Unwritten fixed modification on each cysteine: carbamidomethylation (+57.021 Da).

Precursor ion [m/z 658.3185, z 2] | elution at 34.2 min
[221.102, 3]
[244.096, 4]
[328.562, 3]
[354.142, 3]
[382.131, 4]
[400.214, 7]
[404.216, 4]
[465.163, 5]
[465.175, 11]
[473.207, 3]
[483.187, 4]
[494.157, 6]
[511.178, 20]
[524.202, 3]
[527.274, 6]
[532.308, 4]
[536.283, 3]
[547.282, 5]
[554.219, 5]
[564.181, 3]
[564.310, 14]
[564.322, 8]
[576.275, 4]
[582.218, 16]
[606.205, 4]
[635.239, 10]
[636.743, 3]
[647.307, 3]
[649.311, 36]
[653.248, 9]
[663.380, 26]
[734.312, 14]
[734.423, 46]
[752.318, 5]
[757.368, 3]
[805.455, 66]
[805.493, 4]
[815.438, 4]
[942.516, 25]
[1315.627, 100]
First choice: EDEHAAVFLER, probability 99%
Modifications: none
Molecular formula: C57H86N16O20
Bond coverage: 6 of 10
Source protein: ferroxidase (CP, A0A674AY10)
Protein positions: 79-89
Peak identities: {"1315.627": "prec", "805.455": "y7", "734.423": "y6", "649.311": "prec-18(2+)", "663.380": "y5", "942.516": "y8", "511.178": "b4", "582.218": "b5", "734.312": "b7-18", "564.310": "y4", "635.239": "b6-18", "653.248": "b6", "400.214": "y3-17", "527.274": "y9-18(2+)", "554.219": "a5", "752.318": "b7", "547.282": "y4-17", "483.187": "a4", "536.283": "y9(2+)"}

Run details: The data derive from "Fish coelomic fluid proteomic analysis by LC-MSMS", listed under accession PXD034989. Enzyme: trypsin. Data acquired on timsTOF Pro.